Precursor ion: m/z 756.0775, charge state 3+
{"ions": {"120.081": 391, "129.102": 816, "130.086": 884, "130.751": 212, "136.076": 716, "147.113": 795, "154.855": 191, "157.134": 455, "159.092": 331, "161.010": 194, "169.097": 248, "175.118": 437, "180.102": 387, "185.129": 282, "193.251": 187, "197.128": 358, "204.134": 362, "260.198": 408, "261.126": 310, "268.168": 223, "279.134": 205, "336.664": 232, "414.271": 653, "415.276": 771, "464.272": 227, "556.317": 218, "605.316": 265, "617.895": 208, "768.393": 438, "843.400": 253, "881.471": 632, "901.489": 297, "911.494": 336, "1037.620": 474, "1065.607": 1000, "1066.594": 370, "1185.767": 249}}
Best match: ALSQRPDILAHYELEQAALK [90%]
PTMs: none | Error: -0.5 ppm | Matched intensity: 46% | Backbone bonds with an ion: 8 of 19 | Protein: Protein CyaE (PMI1266, B4F2W1) | Position in protein: 294-313
Fragment assignments: {"y1": 147.113, "y2": 260.198, "y8": 901.489, "b2": 185.129, "b5": 556.317, "b7": 768.393, "b8": 881.471, "b10": 1065.607, "y1-H2O": 129.102, "y1-NH3": 130.086, "a2": 157.134, "immonium Y": 136.076}

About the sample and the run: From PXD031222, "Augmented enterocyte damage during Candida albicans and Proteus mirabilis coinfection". Organisms in this study: Candida albicans and Proteus mirabilis HI4320. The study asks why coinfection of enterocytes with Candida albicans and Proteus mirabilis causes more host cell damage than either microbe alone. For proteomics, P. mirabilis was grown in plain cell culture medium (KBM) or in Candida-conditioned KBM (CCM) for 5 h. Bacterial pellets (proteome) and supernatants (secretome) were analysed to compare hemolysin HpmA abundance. The sample: strain: HI4320; medium: KBM cell culture medium; treatment: none (unconditioned medium); time: 5 h. Digest: trypsin. Analysis was carried out on Q Exactive HF.